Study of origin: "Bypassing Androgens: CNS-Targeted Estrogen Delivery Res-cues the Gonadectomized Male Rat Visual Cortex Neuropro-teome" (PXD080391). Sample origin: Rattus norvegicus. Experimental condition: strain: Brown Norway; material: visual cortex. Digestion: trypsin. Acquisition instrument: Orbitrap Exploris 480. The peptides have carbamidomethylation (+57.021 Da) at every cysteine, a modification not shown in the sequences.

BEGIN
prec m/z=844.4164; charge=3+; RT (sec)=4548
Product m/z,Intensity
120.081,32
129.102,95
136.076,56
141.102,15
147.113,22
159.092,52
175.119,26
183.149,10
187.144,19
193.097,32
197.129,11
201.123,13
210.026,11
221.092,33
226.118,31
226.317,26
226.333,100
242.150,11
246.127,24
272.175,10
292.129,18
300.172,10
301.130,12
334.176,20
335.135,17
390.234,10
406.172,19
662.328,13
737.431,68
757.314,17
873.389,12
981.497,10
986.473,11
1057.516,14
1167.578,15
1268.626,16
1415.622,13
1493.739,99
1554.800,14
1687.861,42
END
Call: GYIWNYGALPQTWEDPHLKDK
Conf.: fairly confident, 90%
Modified residues: none | Chemical formula: C119H167N29O33 | Calculated monoisotopic mass: 2530.2281 Da | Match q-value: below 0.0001
Fragment assignments:
- 129.102: y1-H2O
- 136.076: imm(Y)
- 147.113: y1
- 159.092: imm(W)
- 193.097: a2
- 221.092: b2
- 226.118: internal-PQ
- 242.150: internal-GAL
- 272.175: internal-IW-CO
- 292.129: internal-YGA
- 300.172: internal-IW
- 301.130: internal-WN
- 334.176: b3
- 335.135: internal-NYG
- 390.234: y3
- 406.172: internal-NYGA
- 737.431: y6
- 757.314: internal-PQTWED
- 981.497: y8
- 1167.578: y9
- 1268.626: y10
- 1493.739: y12